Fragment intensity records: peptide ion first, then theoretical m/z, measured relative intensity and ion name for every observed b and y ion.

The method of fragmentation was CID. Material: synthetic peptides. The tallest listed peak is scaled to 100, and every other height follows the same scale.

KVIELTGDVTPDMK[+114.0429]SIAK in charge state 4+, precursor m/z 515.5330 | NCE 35
147.113:2 [y1]
171.131:1 [b3²⁺]
218.150:5 [y2]
228.171:2 [b2]
292.194:3 [b5²⁺]
302.829:1 [y7³⁺]
331.234:8 [y3]
335.180:4 [y8³⁺]
341.255:8 [b3]
342.718:50 [b6²⁺]
368.862:4 [y9³⁺]
371.229:3 [b7²⁺]
396.226:36 [y6²⁺]
401.885:8 [y10³⁺]
418.266:18 [y4]
428.742:4 [b8²⁺]
440.227:11 [y11³⁺]
453.739:6 [y7²⁺]
459.234:61 [y12³⁺]
470.297:23 [b4]
478.277:18 [b9²⁺]
492.917:83 [y13³⁺]
502.266:77 [y8²⁺]
528.800:4 [b10²⁺]
530.612:4 [y14³⁺]
547.955:1 [b14³⁺]
552.790:41 [y9²⁺]
573.626:5 [y15³⁺]
577.327:4 [b11²⁺]
583.381:47 [b5]
602.324:22 [y10²⁺]
611.320:10 [y16³⁺]
614.661:5 [b16³⁺]
634.840:7 [b12²⁺]
638.340:24 [b17³⁺]
644.343:9 [y17³⁺]
659.837:36 [y11²⁺]
660.404:27 [y5]
684.429:19 [b6]
688.348:100 [y12²⁺]
700.361:8 [b13²⁺]
738.872:34 [y13²⁺]
741.451:3 [b7]
791.444:3 [y6]
821.429:2 [b14²⁺]
856.477:6 [b8]
859.935:2 [y15²⁺]
1003.524:3 [y8]

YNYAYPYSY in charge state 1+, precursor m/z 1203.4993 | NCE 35
432.177:1 [y3]
441.177:3 [b3]
512.214:7 [b4]
529.229:100 [y4]
675.277:30 [b5]
692.293:30 [y5]
763.330:4 [y6]
772.330:4 [b6]
926.393:8 [y7]
935.393:12 [b7]
1022.425:22 [b8]

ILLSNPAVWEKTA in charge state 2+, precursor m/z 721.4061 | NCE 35
227.175:10 [b2]
319.198:19 [y3]
340.259:9 [b3]
427.292:7 [b4]
448.240:29 [y4]
451.243:6 [y8²⁺]
508.264:2 [y9²⁺]
541.334:17 [b5]
551.780:2 [y10²⁺]
608.322:58 [y11²⁺]
626.358:5 [b11²⁺]
634.320:100 [y5]
638.387:7 [b6]
664.864:13 [y12²⁺]
676.882:66 [b12²⁺]
709.424:13 [b7]
733.388:20 [y6]
804.425:6 [y7]
808.493:40 [b8]
901.478:84 [y8]
994.572:25 [b9]
1015.521:31 [y9]
1102.553:39 [y10]
1123.615:25 [b10]
1215.637:33 [y11]
1251.710:13 [b11]

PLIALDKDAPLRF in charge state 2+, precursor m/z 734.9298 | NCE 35
211.144:4 [b2]
322.187:2 [y2]
324.228:11 [b3]
395.265:18 [b4]
423.745:1 [y7²⁺]
435.271:1 [y3]
481.259:3 [y8²⁺]
508.349:8 [b5]
532.324:26 [y4]
537.801:4 [y9²⁺]
573.319:13 [y10²⁺]
603.361:100 [y5]
623.376:22 [b6]
629.861:48 [y11²⁺]
652.390:34 [b12²⁺]
686.403:9 [y12²⁺]
718.388:26 [y6]
751.471:6 [b7]
846.483:42 [y7]
866.498:43 [b8]
937.535:16 [b9]
961.510:47 [y8]
1074.594:27 [y9]
1145.631:33 [y10]
1147.672:4 [b11]
1258.715:10 [y11]

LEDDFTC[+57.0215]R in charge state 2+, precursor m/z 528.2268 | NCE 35
175.119:1 [y1]
243.134:27 [b2]
335.150:6 [y2]
358.161:8 [b3]
436.197:19 [y3]
471.685:2 [y7²⁺]
473.188:8 [b4]
583.266:14 [y4]
620.256:6 [b5]
698.293:15 [y5]
721.304:2 [b6]
813.320:100 [y6]
881.335:1 [b7]
942.362:8 [y7]

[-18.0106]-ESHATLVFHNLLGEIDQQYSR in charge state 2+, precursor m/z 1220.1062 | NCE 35
407.167:13 [b4]
425.214:2 [y3]
508.215:23 [b5]
553.273:3 [y4]
604.799:4 [y10²⁺]
621.299:28 [b6]
661.341:2 [y11²⁺]
681.331:80 [y5]
720.367:54 [b7]
765.889:3 [b14²⁺]
786.892:1 [y13²⁺]
796.358:24 [y6]
860.426:4 [y14²⁺]
867.436:19 [b8]
879.944:1 [b16²⁺]
909.442:25 [y7]
909.960:5 [y15²⁺]
966.502:5 [y16²⁺]
1004.495:24 [b9]
1008.003:7 [b18²⁺]
1017.026:17 [y17²⁺]
1038.485:14 [y8]
1052.545:36 [y18²⁺]
1089.534:13 [b19²⁺]
1095.506:72 [y9]
1118.538:35 [b10]
1121.074:15 [y19²⁺]
1133.050:16 [b20²⁺]
1164.590:13 [y20²⁺]
1208.591:32 [y10]
1231.622:22 [b11]
1321.675:25 [y11]
1344.706:39 [b12]
1401.727:15 [b13]
1435.718:66 [y12]
1530.770:20 [b14]
1572.776:69 [y13]
1643.854:16 [b15]
1719.845:100 [y14]
1758.881:60 [b16]
1818.913:19 [y15]
1886.940:4 [b17]
1931.997:9 [y16]

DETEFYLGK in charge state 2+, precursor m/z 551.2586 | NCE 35
204.134:9 [y2]
245.077:36 [b2]
317.218:9 [y3]
346.124:9 [b3]
429.224:7 [y7²⁺]
475.167:9 [b4]
480.282:16 [y4]
622.235:7 [b5]
627.350:32 [y5]
756.393:30 [y6]
785.299:7 [b6]
857.440:100 [y7]
898.383:18 [b7]

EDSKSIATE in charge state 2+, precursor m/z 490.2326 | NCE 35
148.060:41 [y1]
230.606:5 [b4²⁺]
245.077:9 [b2]
249.108:100 [y2]
320.145:73 [y3]
416.706:9 [b8²⁺]
433.229:14 [y4]
520.261:14 [y5]
648.356:5 [y6]
660.320:14 [b6]
731.357:14 [b7]
735.388:14 [y7]
832.405:14 [b8]

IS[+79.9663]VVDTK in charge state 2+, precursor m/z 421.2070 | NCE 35
147.113:2 [y1]
248.160:100 [y2]
281.090:5 [b2]
363.187:10 [y3]
364.665:2 [y6²⁺]
380.158:1 [b3]
462.256:4 [y4]
479.227:3 [b4]
561.324:9 [y5]
594.253:57 [b5]
728.323:6 [y6]

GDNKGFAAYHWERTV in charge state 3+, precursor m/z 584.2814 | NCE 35
375.235:4 [y3]
381.182:3 [b8²⁺]
414.212:26 [y6²⁺]
415.194:4 [b4]
472.215:3 [b5]
495.743:9 [y7²⁺]
504.278:15 [y4]
531.262:22 [y8²⁺]
566.780:15 [y9²⁺]
619.283:5 [b6]
624.283:5 [b11²⁺]
640.315:13 [y10²⁺]
668.825:100 [y11²⁺]
688.805:3 [b12²⁺]
690.357:46 [y5]
732.873:17 [y12²⁺]
761.358:5 [b8]
766.855:1 [b13²⁺]
789.894:4 [y13²⁺]
817.379:1 [b14²⁺]
827.416:14 [y6]
924.421:10 [b9]
990.479:4 [y7]
1061.480:1 [b10]

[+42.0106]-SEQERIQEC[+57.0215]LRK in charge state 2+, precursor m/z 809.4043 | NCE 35
259.092:1 [b2]
303.214:1 [y2]
387.151:5 [b3]
416.298:2 [y3]
473.761:2 [y7²⁺]
516.194:9 [b4]
521.744:3 [b8²⁺]
551.811:48 [y8²⁺]
576.329:40 [y4]
616.332:45 [y9²⁺]
672.295:26 [b5]
680.362:63 [y10²⁺]
705.371:24 [y5]
736.352:100 [b11²⁺]
785.379:22 [b6]
833.430:12 [y6]
913.437:23 [b7]
946.514:20 [y7]
1042.480:74 [b8]
1202.511:12 [b9]
1315.595:17 [b10]
1471.696:2 [b11]